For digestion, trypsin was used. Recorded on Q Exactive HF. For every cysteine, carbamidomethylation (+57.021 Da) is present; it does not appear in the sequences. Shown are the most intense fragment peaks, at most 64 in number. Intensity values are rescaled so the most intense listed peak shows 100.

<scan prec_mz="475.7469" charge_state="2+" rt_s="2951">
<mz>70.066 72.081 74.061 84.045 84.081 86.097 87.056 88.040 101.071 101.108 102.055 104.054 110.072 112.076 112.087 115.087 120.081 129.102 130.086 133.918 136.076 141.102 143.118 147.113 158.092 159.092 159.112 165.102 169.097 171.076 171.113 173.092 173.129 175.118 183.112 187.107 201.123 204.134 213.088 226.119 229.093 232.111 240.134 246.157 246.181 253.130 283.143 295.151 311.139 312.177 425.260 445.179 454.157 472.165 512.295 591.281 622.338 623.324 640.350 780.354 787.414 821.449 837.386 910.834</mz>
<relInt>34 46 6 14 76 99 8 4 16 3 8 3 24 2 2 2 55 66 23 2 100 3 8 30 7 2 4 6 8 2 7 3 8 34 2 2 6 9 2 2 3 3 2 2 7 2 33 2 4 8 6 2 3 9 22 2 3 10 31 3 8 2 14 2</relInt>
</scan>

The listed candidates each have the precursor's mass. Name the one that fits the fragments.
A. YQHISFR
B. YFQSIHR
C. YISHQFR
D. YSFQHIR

Chosen: B (YFQSIHR). Number of matched b and y ions: 2 for A, 7 for B, 2 for C and 3 for D.

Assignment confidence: near certain, 99%
Peak annotations: 175.118 y1, 312.177 y2, 425.260 y3, 512.295 y4, 640.350 y5, 787.414 y6, 311.139 b2, 158.092 y1-NH3, 295.151 y2-NH3, 622.338 y5-H2O, 623.324 y5-NH3, 283.143 a2, 173.129 int SI-CO, 183.112 int SI-H2O, 201.123 int SI, 84.045 immonium Q-NH3, 86.097 immonium L/I, 101.071 immonium Q, 110.072 immonium H, 112.087 immonium R-NH3, 120.081 immonium F, 136.076 immonium Y